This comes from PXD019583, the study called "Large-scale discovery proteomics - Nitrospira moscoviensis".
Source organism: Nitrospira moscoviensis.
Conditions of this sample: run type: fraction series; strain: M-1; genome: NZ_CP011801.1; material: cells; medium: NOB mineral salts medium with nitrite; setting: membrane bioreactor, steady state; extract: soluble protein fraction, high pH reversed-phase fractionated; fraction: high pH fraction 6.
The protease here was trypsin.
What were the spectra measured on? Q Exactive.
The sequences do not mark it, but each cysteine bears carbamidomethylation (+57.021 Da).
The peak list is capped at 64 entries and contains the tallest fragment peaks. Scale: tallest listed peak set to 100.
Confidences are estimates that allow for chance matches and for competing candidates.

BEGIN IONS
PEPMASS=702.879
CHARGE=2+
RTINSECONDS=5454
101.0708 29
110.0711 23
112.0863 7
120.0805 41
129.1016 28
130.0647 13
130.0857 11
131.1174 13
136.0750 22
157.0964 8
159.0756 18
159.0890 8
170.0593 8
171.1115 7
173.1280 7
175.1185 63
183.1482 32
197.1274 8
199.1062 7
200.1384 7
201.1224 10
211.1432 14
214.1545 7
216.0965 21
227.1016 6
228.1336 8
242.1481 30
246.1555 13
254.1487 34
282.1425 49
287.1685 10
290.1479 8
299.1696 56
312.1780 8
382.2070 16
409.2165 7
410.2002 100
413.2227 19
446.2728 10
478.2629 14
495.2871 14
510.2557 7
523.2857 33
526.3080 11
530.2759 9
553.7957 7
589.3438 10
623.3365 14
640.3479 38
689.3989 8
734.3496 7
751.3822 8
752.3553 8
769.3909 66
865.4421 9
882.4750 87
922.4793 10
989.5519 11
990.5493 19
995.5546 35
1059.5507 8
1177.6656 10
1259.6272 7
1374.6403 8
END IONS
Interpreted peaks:
101.0708 Q immonium
110.0711 H immonium
112.0863 R-NH3 immonium
171.1115 internal GL
175.1185 y1
200.1384 internal NL-CO
214.1545 internal LQ-CO
228.1336 internal NL
242.1481 internal LQ
254.1487 a3
282.1425 b3
299.1696 internal GLQ
312.1780 y2
382.2070 a4
410.2002 b4
413.2227 y3
495.2871 a5
523.2857 b5
526.3080 y4
553.7957 y9-NH3++
640.3479 y5
751.3822 y6-H2O
752.3553 y6-NH3
769.3909 y6
865.4421 y7-NH3
882.4750 y7
995.5546 y8
Best hit: [Gln->pyro-Glu]-QGLQILENLTHR
How sure: very strong
Other contenders: none
PTMs: cyclisation to pyroglutamate on the N-terminus
Formula: C61H101N19O19
Calculated mass: 1403.7521 Da
Cleavages seen: 9 of 11
Protein: Glutamate synthase [NADPH] large chain (gltB, A0A0K2GHL8)
Position in protein: 42-53
Protein's organism: Nitrospira moscoviensis
Order not fixed by the main ion series: Q1-L3